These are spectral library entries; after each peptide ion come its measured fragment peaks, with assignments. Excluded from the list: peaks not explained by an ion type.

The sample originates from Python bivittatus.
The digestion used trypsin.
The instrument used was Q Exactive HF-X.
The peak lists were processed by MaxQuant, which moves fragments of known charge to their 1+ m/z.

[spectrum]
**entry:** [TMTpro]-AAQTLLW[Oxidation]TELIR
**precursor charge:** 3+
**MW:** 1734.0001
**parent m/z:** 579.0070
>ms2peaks
175.119(3452) <y1>
231.097(652) <int TE>
271.176(809) <y2-17>
288.203(687) <y2>
305.214(720) <intact tag>
307.185(523) <y5-18^2+>
344.182(503) <int TEL>
376.252(2954) <b1>
401.287(1489) <y3>
447.289(4919) <b2>
530.330(1843) <y4>
547.353(534) <a3>
575.348(6001) <b3>
631.376(5801) <y5>
648.402(673) <a4>
658.384(10000) <b4-18>
676.395(8340) <b4>
761.486(566) <a5>
771.467(1057) <b5-18>
789.479(2869) <b5>
815.441(7715) <y6-18>
833.451(7583) <y6>
928.524(1140) <y7-18>
946.536(6304) <y7>
1059.620(1283) <y8>
1160.667(654) <y9>
Posterior probability: 0.90

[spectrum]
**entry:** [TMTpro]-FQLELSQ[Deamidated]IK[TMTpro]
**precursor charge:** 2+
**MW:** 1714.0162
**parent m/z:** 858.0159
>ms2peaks
120.081(505) <imm. F>
305.214(1392) <intact tag>
424.288(732) <a1>
451.320(3423) <y1>
452.283(2083) <b1>
564.404(1394) <y2>
580.341(1936) <b2>
665.431(356) <a3>
693.427(1121) <b3>
780.479(1658) <y4>
794.472(322) <a4>
822.468(2878) <b4>
893.563(1410) <y5>
935.552(1619) <b5>
1133.616(694) <b7-18>
1135.690(731) <y7>
1151.626(1537) <b7>
1263.749(397) <y8>
1264.709(1165) <b8>
1715.022(10000) <parent>
Posterior probability: 0.98